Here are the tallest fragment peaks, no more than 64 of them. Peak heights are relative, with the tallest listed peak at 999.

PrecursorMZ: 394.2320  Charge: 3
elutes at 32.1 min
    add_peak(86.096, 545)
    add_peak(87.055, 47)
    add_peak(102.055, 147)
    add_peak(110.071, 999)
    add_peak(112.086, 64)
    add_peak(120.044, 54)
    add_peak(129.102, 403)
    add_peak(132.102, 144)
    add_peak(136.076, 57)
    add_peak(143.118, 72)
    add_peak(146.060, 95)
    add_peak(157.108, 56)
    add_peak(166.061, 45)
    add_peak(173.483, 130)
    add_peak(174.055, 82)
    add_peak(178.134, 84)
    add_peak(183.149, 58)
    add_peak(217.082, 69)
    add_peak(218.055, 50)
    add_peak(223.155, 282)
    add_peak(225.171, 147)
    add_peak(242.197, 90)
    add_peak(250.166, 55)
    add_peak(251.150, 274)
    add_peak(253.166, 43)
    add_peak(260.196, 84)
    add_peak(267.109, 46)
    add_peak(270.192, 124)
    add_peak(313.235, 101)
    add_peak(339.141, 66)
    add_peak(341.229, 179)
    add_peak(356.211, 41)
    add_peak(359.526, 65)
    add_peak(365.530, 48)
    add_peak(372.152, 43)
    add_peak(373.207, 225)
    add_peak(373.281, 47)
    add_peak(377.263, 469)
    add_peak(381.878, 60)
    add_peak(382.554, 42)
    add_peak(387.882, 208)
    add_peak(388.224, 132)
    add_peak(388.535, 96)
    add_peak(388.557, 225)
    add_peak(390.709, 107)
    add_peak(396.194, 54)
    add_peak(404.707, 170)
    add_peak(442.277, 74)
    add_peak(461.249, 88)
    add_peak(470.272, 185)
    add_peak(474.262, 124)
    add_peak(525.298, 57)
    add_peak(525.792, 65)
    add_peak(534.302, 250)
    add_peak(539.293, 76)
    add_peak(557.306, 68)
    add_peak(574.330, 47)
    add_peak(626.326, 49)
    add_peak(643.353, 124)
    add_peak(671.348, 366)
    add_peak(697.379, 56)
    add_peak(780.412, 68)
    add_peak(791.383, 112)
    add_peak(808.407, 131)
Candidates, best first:
1) RIAESNHIKL [99%]
PTMs: none
Formula: C51H89N17O15
Calculated monoisotopic mass: 1179.6724 Da
Matched intensity: 61%
Bonds covered: 8 of 9
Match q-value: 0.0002
Protein match: Alpha-actinin-4 (ACTN4, O43707)
Organism: Homo sapiens
Explained peaks:
  86.096 imm L/I
  87.055 imm N
  102.055 imm E
  110.071 imm H
  112.086 imm R-NH3
  132.102 y1+
  217.082 internal ES
  223.155 internal HI-CO
  242.197 a2+
  251.150 internal HI
  253.166 b2-NH3+
  260.196 y2+
  270.192 b2+
  313.235 a3+
  339.141 internal SNH
  341.229 b3+
  356.211 y6++
  373.281 y3+
  388.224 precursor-H2O+++
  388.557 precursor-NH3+++
  396.194 b7-NH3++
  404.707 b7++
  442.277 a4+
  461.249 b8++
  470.272 b4+
  525.298 b9++
  539.293 b5-H2O+
  557.306 b5+
  643.353 a6+
  671.348 b6+
  780.412 a7+
  791.383 b7-NH3+
  808.407 b7+

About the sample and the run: The sample under study is from Homo sapiens. Experimental condition: run type: fraction series; strain: SK-N-MC expressing HLA-A*02:01; material: cells; health: Ewing sarcoma; treatment: interferon gamma; dose: 100 IU/mL; time: 24 h; extract: HLA class I peptides (bb7.2 immunoprecipitation); fraction: 6. The peptides were measured without protease digestion. The instrument in this experiment was Orbitrap Fusion; ions were fragmented by HCD.